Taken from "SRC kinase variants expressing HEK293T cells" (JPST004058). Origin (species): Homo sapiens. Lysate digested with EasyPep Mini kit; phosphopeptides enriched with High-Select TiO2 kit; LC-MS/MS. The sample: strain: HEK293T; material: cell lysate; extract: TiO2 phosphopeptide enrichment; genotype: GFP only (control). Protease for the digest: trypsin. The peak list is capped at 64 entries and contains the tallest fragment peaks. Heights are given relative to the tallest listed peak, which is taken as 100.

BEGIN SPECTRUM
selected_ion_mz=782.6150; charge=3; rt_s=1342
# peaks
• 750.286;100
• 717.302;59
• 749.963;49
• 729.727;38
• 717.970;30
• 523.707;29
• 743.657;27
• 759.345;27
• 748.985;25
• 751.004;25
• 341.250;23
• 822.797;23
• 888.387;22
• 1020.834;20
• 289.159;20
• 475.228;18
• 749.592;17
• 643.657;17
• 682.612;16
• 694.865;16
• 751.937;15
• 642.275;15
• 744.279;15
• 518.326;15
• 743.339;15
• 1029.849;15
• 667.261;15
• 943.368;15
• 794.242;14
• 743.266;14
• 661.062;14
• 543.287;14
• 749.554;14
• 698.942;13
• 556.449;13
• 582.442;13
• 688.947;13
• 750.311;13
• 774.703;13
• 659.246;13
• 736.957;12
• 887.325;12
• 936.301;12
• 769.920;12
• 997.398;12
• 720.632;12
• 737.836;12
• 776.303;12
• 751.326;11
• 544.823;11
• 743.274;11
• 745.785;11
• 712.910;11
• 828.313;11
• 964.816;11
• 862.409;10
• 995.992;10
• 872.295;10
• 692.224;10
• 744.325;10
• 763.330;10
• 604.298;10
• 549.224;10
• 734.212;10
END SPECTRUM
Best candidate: RIAC(cam)EEEFS(ph)DS(ph)EEEGEGGR (confidence 0.90)
Modifications: carbamidomethylation on C4, phosphorylation on S9 and phosphorylation on S11
Molecular formula: C86H134N26O45P2S
Calculated monoisotopic mass: 2344.8192 Da
Share of listed intensity explained: 27%
Cleavages seen: 6 of 18
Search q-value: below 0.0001
Protein match: Histone deacetylase 1 (HDAC1, Q13547)
Location: 413-431
Taxon: Homo sapiens
Precursor neutral mass: 2344.823 Da
Residues the ladder does not order: R1-E6, F8-D10, S11-E14, G17-R19
Assigned peaks:
289.159	y3
475.228	y5
523.707	y10-H3PO4++
659.246	b10++
729.727	y12++
749.963	p-H3PO4+++
759.345	b6
794.242	y13++
822.797	b13-H3PO4++
887.325	b14-H3PO4++
888.387	b7
936.301	b14++
964.816	b15++
1020.834	b16-NH3++